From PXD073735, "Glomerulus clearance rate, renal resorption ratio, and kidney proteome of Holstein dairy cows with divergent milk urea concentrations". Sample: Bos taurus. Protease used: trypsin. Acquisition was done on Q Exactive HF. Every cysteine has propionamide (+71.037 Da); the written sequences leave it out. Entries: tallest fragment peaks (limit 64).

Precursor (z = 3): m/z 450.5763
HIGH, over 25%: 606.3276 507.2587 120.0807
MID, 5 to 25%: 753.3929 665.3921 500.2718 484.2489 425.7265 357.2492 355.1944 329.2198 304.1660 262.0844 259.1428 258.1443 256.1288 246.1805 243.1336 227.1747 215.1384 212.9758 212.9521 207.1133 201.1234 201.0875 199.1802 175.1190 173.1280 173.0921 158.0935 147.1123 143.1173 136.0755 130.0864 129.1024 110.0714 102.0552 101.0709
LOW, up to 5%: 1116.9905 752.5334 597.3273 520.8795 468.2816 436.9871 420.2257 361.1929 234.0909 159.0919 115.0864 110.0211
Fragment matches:
147.1123,y1
246.1805,y2
420.2257,y3
507.2587,y4
606.3276,y5
753.3929,y6
425.7265,y7++
227.1747,b2
500.2718,b5
597.3273,b6
129.1024,y1-H2O
130.0864,y1-NH3
199.1802,a2
215.1384,int(LE-CO)
234.0909,int(SC-CO)
243.1336,int(LE)
262.0844,int(SC)
102.0552,Imm-E
120.0807,Imm-F
Best hit: ILESGPFVSCVK (high)
Mods: only the fixed ones; Backbone bonds with an ion: 8 of 11; From protein: Serotransferrin (TF, Q29443); Residues: 48-59; Species: Bos taurus; Residues the ladder does not order: E3-G5